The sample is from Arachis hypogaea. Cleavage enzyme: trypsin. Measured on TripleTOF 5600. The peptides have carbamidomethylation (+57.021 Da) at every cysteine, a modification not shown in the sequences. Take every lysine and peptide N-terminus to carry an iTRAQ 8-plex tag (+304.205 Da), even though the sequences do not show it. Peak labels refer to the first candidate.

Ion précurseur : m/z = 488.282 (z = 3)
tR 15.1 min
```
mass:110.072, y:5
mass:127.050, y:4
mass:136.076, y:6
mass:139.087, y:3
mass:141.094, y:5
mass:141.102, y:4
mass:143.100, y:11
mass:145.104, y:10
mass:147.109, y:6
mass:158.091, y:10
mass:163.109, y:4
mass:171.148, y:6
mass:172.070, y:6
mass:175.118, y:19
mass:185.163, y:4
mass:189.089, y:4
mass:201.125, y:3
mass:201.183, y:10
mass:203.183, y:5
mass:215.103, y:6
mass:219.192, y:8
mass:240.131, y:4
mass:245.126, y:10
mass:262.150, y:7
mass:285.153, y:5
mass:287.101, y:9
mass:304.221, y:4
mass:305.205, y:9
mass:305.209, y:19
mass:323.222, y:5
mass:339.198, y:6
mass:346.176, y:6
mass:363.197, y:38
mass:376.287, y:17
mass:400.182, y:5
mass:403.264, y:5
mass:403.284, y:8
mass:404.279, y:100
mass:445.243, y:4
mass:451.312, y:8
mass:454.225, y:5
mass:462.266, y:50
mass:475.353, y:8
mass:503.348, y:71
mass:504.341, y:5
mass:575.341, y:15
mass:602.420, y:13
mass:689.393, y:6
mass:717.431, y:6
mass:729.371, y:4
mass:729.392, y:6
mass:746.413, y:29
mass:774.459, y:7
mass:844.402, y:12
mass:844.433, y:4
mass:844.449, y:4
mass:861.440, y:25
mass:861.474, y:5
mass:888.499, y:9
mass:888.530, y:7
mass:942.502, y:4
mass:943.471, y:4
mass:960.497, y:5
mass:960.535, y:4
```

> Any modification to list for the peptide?
No.

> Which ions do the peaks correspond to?
175.118 is y1 | 262.150 is y2 | 363.197 is y3 | 462.266 is y4 | 689.393 is y6 | 746.413 is y7 | 861.440 is y8 | 960.497 is y9 | 404.279 is b1 | 503.348 is b2 | 602.420 is b3 | 774.459 is b5 | 888.499 is b6 | 158.091 is y1-NH3 | 245.126 is y2-NH3 | 346.176 is y3-NH3 | 445.243 is y4-NH3 | 729.392 is y7-NH3 | 942.502 is y9-H2O | 943.471 is y9-NH3 | 376.287 is a1 | 475.353 is a2 | 172.070 is internal GN | 215.103 is internal VD | 285.153 is internal GNL | 400.182 is internal DGNL | 305.209 is whole tag

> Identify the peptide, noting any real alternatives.
VVVDGNLVTSR
Match confidence: almost certain, 99%

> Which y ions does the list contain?
y1, y2, y3, y4, y6, y7, y8 and y9.

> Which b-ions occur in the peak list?
b1, b2, b3, b5 and b6.

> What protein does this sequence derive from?
DJ-1/PfpI domain-containing protein (Ahy_A07g037274, A0A445CI93), residues 387 to 397 (not unique: other genes encoding it, 1).

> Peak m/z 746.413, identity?
At m/z 746.413 the ion is y7, which denotes the last 7 residues (GNLVTSR), charge 1+.